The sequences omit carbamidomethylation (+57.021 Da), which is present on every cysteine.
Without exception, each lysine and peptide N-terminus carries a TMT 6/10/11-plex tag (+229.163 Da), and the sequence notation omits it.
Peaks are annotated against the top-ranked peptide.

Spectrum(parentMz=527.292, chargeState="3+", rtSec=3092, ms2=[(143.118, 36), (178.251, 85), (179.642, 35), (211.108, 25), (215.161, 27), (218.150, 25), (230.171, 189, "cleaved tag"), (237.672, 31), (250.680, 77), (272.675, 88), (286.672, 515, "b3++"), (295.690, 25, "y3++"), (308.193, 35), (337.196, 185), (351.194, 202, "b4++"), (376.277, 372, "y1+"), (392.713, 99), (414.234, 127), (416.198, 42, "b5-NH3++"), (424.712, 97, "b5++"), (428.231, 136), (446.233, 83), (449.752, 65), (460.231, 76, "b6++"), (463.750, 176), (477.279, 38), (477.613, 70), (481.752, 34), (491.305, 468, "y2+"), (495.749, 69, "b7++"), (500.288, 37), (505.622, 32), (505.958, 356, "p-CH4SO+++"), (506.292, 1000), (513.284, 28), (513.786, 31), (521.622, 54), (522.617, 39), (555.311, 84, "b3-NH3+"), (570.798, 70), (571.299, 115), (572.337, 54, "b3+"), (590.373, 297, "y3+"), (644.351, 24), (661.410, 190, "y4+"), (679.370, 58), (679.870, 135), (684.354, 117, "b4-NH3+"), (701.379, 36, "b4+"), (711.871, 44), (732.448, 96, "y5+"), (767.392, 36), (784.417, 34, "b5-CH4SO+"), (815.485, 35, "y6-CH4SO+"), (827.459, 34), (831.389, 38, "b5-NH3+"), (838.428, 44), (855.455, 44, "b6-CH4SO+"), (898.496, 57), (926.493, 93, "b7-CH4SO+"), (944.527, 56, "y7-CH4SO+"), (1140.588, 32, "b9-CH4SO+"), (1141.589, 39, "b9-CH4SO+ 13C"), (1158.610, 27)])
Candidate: RADEM[Oxidation]AAVDK
Posterior probability: 0.99
PTMs: oxidation on M5 | Chemical formula: C60[13C]8H116N16[15N]2O22S | Monoisotopic mass: 1578.8441 Da | Share of listed intensity explained: 52% | Source protein: 4-hydroxy-3-methylbut-2-enyl diphosphate reductase (ispH, B8G2Q3) | Order not fixed by the main ion series: R1-D3

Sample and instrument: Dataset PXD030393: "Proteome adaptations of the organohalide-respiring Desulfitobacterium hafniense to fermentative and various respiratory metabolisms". This sample is of Desulfitobacterium hafniense DCB-2 origin. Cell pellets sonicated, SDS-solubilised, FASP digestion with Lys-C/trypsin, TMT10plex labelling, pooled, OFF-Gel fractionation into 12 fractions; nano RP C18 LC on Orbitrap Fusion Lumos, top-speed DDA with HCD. Experimental condition: strain: DCB-2; material: cells; extract: OFF-Gel peptide fraction; fraction: 03. enzyme=trypsin. Instrument: Orbitrap Fusion Lumos (fragmentation by HCD).